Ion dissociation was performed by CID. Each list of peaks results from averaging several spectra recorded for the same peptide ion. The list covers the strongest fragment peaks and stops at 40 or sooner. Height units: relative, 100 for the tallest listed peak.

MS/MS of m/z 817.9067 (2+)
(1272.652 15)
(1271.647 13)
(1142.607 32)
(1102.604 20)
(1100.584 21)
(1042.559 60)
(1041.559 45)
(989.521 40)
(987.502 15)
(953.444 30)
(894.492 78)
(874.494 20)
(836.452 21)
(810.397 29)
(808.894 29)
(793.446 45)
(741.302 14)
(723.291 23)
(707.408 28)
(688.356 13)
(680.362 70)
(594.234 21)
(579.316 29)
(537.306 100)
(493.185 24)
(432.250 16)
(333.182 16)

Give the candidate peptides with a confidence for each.
AYEETFTLTFVTGR (confidence 0.99)

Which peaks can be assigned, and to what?
333.182 y3 | 432.250 y4 | 579.316 y5 | 680.362 y6 | 793.446 y7 | 894.492 y8 | 1041.559 y9 | 1142.607 y10 | 1271.647 y11 | 493.185 b4 | 594.234 b5 | 741.302 b6 | 723.291 b6-H2O | 808.894 precursor-H2O++ | 1272.652 y11 isotope

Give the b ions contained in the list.
b4, b5 and b6.

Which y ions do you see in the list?
y3, y4, y5, y6, y7, y8, y9, y10 and y11.